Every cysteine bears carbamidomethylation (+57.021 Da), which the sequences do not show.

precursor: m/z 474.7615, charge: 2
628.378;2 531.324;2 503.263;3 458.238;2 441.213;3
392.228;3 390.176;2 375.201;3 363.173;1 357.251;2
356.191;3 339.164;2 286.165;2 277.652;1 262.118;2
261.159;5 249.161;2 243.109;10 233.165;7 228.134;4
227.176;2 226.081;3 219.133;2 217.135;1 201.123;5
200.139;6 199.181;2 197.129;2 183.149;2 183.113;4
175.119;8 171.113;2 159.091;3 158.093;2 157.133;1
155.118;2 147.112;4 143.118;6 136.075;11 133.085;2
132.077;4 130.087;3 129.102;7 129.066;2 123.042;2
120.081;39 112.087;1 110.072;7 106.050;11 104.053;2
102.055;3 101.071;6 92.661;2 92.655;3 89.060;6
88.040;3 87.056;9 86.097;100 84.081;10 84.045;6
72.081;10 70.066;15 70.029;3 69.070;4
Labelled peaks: 106.050 = y1 +S | 219.133 = y2 +I | 261.159 = b2 +LF | 375.201 = b3 +N | 503.263 = b4 +Q | 88.040 = y1-H2O | 201.123 = y2-H2O | 233.165 = a2 | 200.139 = int(IN-CO) | 228.134 = int(IN) | 243.109 = int(NQ) | 262.118 = int(FN) | 356.191 = int(NQI) | 390.176 = int(FNQ) | 84.045 = Q-NH3 immonium | 86.097 = L/I immonium | 87.056 = N immonium | 101.071 = Q immonium | 120.081 = F immonium
Leading candidate: LFNQINIS
Estimated probability: 95%
Other contenders: nothing close
Formula: C43H69N11O13
Share of listed intensity explained: 58%
Bonds covered: 5 of 7
Protein: COP9 signalosome complex subunit 5 (COPS5, Q92905)
Taxon: Homo sapiens

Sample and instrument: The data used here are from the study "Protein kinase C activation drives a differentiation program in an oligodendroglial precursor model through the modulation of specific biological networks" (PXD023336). The sample was taken from Homo sapiens. Experimental condition: strain: MO3.13 oligodendroglial cell line; material: cells; treatment: untreated control; medium: DMEM high glucose with 10% FBS. enzyme=trypsin. The peptide ions were fragmented by HCD; the mass spectrometer was Q Exactive.